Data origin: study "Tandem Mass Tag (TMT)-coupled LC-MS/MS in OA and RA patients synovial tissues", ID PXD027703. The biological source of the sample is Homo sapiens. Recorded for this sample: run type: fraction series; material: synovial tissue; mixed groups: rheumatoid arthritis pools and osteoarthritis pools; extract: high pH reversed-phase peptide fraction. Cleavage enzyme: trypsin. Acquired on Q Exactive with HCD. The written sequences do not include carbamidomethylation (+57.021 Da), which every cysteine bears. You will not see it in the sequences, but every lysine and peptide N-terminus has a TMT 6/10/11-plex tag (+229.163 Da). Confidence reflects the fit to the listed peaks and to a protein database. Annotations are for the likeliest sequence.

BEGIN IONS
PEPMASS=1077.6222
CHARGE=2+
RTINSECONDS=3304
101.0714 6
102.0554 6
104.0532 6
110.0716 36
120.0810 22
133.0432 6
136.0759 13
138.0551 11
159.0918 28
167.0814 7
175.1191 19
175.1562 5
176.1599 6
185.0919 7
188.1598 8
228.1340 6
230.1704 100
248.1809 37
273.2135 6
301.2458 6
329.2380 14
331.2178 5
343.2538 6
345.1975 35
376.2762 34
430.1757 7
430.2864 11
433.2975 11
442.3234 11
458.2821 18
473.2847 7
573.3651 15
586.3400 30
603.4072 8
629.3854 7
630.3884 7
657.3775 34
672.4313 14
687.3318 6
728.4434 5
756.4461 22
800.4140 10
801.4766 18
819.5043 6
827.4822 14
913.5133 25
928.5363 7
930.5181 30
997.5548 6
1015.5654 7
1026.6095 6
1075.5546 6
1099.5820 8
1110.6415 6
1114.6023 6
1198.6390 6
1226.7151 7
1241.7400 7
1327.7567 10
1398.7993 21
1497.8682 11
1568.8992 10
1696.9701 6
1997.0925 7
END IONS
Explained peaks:
| m/z | ion |
|---|---|
| 175.1191 | y1 |
| 473.2847 | y4 |
| 913.5133 | y8 |
| 1026.6095 | y9 |
| 1226.7151 | y11 |
| 1327.7567 | y12 |
| 1398.7993 | y13 |
| 1497.8682 | y14 |
| 1568.8992 | y15 |
| 1696.9701 | y16 |
| 345.1975 | b1 |
| 458.2821 | b2 |
| 586.3400 | b3 |
| 657.3775 | b4 |
| 756.4461 | b5 |
| 827.4822 | b6 |
| 928.5363 | b7 |
| 1015.5654 | b8 |
| 1241.7400 | b10 |
| 997.5548 | b8-H2O |
| 1110.6415 | b9-H2O |
| 430.2864 | a2 |
| 629.3854 | a4 |
| 101.0714 | Q immonium |
| 102.0554 | E immonium |
| 230.1704 | whole tag |
ID: DIQAVATSLLPLTEANLR [secure]
Mods: only the fixed ones
Mass error: +1.8 ppm
Intensity explained: 49%
Cleavages seen: 12 of 17
Protein's organism: Homo sapiens
Measured neutral mass: 2153.230 Da